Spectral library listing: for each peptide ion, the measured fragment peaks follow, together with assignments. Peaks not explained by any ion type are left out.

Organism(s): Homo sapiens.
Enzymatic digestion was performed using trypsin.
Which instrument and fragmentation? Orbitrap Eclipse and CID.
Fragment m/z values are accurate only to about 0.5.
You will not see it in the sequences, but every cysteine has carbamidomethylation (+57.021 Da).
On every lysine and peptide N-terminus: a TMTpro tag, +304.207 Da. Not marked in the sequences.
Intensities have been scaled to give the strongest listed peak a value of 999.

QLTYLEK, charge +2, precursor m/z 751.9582
433.31 (195) = b1, 451.39 (944) = y1, 452.27 (151) = y1 13C, 546.34 (140) = b2, 580.40 (169) = y2, 647.47 (230) = b3, 693.47 (428) = y3, 743.03 (602) = precursor-H2O 2+, 810.45 (399) = b4, 811.47 (92) = b4 13C
856.56 (185) = y4, 923.58 (192) = b5, 957.60 (235) = y5, 1052.64 (999) = b6, 1070.60 (286) = y6
Confidence: confident

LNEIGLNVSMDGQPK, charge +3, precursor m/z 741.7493
451.34 (22) = y1, 529.98 (38) = b7 2+, 533.79 (22) = y7 2+, 548.37 (999) = y2, 549.37 (219) = y2 13C, 579.48 (251) = b8 2+, 614.11 (112) = b9-H2O 2+, 622.94 (79) = b9 2+, 661.43 (25) = b3, 679.56 (162) = b10-H2O 2+
774.58 (234) = b4 or b12 2+, 829.72 (130) = b13-H2O 2+, 838.64 (216) = b13 2+, 848.51 (38) = y5, 887.10 (23) = b14 2+, 944.59 (133) = b6, 945.62 (56) = b6 13C, 1058.64 (86) = b7, 1059.65 (35) = b7 13C, 1066.50 (28) = y7
1157.68 (197) = b8, 1158.68 (110) = b8 13C, 1244.71 (41) = b9, 1245.73 (23) = b9 13C
Confidence: confident

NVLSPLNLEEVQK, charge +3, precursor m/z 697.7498
451.32 (473) = y1, 452.23 (73) = y1 13C, 561.35 (33) = y2-H2O, 562.31 (88) = y2-NH3, 578.43 (300) = b8 2+, 579.40 (618) = y2, 580.37 (119) = y2 13C, 631.43 (199) = b3, 632.46 (72) = b3 13C, 642.99 (208) = b9 2+
678.42 (136) = y3, 679.38 (78) = y3 13C, 687.51 (39) = y9 2+, 707.51 (504) = b10 2+, 718.42 (243) = b4, 719.43 (38) = b4 13C, 757.03 (999) = b11 2+, 790.49 (34) = y4-NH3, 807.56 (80) = y4, 821.09 (35) = b12 2+
928.58 (35) = b6, 936.50 (38) = y5, 1042.69 (56) = b7, 1155.73 (70) = b8
Confidence: confident